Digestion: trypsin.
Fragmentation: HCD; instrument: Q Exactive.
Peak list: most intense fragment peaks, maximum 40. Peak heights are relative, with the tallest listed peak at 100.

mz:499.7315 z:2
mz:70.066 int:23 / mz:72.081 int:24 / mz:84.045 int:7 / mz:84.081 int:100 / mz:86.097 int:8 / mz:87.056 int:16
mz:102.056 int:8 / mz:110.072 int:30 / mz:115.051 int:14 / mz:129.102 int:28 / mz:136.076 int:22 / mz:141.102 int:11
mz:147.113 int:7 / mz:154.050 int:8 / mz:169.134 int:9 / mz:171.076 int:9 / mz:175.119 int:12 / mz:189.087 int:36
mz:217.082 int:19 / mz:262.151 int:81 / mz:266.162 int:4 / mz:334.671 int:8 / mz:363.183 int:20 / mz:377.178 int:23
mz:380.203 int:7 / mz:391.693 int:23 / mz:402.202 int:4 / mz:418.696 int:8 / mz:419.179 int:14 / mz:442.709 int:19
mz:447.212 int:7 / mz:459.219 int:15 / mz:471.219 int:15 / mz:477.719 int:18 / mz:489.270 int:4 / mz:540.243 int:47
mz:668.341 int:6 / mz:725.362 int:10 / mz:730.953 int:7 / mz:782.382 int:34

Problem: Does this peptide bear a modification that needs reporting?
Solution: Yes. Modification entry: a diglycine remnant of ubiquitin on K3.

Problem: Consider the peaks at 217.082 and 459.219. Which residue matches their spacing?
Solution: The difference is 242.137, which corresponds to lysine (K) with a diglycine remnant of ubiquitin, residue mass 242.138.

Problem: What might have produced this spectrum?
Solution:
* SEK[GG]YDSR (confidence 0.99)

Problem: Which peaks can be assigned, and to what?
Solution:
y_1 +R 175.119
y_2 +S 262.151
y_3 +D 377.178
y_4 +Y 540.243
y_5 +K[GG] 782.382
y_5^2 391.693
b_2 +SE 217.082
b_3 +K[GG] 459.219
y_6-H2O^2 447.212
a_2 189.087
immonium E-H2O 84.045
immonium E 102.056
immonium Y 136.076

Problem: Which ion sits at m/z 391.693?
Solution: At m/z 391.693: y_5^2, corresponding to the last 5 residues (KYDSR), charge 2+.

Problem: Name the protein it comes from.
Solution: Motile sperm domain-containing protein 2 (Mospd2, Q9CWP6), residues 29 to 35.